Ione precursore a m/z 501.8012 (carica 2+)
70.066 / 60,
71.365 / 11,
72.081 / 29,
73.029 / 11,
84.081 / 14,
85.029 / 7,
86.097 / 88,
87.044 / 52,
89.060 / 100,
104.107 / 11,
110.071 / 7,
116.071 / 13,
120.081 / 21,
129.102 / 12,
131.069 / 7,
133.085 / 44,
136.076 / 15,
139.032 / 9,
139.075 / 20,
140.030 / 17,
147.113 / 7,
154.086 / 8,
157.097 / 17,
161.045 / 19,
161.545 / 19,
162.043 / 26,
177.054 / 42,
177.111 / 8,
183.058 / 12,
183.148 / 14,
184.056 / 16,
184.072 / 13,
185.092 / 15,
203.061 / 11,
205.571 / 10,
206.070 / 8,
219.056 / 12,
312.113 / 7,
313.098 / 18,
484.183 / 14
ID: unknown

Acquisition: Origin (species): Aspergillus niger. The study asks whether a single Aspergillus niger colony adapts its molecular responses locally when different parts of it grow on spatially separated carbon substrates (glucose, wheat bran, sugar beet pulp). Colony sections were profiled by transcriptomics, proteomics and metabolomics; this dataset holds a proteomics run. Experimental condition: extract: tryptic peptides. The sample was digested using trypsin. Run on Q Exactive.